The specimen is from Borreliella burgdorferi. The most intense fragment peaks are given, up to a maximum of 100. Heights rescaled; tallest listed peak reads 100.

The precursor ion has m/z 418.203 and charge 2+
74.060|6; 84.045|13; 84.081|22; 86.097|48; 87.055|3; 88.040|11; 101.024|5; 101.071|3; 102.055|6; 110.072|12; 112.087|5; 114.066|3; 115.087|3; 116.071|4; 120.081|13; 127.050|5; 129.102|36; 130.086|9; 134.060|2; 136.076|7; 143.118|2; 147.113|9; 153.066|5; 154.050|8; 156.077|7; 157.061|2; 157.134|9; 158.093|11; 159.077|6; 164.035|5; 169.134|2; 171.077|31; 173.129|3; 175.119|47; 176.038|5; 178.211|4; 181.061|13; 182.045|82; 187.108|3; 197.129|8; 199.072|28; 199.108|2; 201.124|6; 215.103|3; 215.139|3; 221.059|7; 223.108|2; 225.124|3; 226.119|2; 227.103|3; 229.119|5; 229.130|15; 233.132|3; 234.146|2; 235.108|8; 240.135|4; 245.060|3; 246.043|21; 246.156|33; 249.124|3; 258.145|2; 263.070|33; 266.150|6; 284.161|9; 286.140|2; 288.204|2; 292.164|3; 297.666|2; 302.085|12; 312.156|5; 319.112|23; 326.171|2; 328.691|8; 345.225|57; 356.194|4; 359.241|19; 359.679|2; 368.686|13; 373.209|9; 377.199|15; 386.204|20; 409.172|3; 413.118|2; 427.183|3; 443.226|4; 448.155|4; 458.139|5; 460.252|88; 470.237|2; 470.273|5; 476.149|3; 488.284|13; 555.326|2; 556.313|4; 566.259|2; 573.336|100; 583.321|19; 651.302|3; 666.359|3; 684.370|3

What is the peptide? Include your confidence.
DM[Oxidation]LDVAR [99%]

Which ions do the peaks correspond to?
86.10: L/I immonium | 88.04: a1 | 112.09: R-NH3 immonium | 158.09: y1-NH3 | 175.12: y1 | 199.07: b2-CH4SO | 229.13: y2-NH3 | 245.06: b2-H2O | 246.16: y2 | 263.07: b2 | 286.14: int. DVA | 312.16: b3-CH4SO | 345.23: y3 | 386.20: precursor-CH4SO++ | 427.18: b4-CH4SO | 443.23: y4-NH3 | 460.25: y4 | 555.33: y5-H2O | 556.31: y5-NH3 | 573.34: y5

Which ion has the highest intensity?
m/z 573.336 = y5; the last 5 residues (LDVAR), charge 1+.

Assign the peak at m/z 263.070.
The m/z 263.070 peak is b2, meaning the first 2 residues (DM), charge 1+.

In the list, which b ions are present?
b2.

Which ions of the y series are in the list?
y1, y2, y3, y4 and y5.